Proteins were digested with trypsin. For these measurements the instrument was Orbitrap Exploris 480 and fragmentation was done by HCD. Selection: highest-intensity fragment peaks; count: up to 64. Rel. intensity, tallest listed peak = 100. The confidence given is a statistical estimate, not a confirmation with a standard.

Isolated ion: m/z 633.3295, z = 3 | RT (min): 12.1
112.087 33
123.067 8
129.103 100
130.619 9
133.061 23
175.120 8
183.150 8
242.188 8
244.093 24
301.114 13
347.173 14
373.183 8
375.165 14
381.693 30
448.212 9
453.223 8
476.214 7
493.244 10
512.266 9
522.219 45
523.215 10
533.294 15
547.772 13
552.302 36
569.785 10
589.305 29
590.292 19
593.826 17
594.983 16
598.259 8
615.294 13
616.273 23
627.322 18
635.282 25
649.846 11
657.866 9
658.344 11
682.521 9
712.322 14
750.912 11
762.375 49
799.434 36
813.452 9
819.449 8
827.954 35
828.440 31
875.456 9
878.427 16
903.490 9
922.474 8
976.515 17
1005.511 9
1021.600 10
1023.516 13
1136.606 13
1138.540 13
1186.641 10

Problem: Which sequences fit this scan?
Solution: DQGPGKEPLTIKGESEGR 99%

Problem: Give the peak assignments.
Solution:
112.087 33 immonium R-NH3
123.067 8 none
129.103 100 none
130.619 9 none
133.061 23 none
175.120 8 y1+
183.150 8 none
242.188 8 internal-IK
244.093 24 b2+
301.114 13 b3+
347.173 14 none
373.183 8 y7-NH3++
375.165 14 none
381.693 30 y7++
448.212 9 y4+
453.223 8 b9-NH3++
476.214 7 none
493.244 10 none
512.266 9 b10++
522.219 45 none
523.215 10 none
533.294 15 y15+++
547.772 13 none
552.302 36 y16+++
569.785 10 none
589.305 29 none
590.292 19 none
593.826 17 y11++
594.983 16 y17+++
598.259 8 none
615.294 13 none
616.273 23 y6-H2O+
627.322 18 p-H2O+++
635.282 25 none
649.846 11 none
657.866 9 none
658.344 11 y12++
682.521 9 none
712.322 14 b7+
750.912 11 y14++
762.375 49 y7+
799.434 36 y15++
813.452 9 none
819.449 8 none
827.954 35 y16++
828.440 31 none
875.456 9 y8+
878.427 16 none
903.490 9 none
922.474 8 b9+
976.515 17 y9+
1005.511 9 b10-H2O+
1021.600 10 none
1023.516 13 b10+
1136.606 13 b11+
1138.540 13 none
1186.641 10 y11+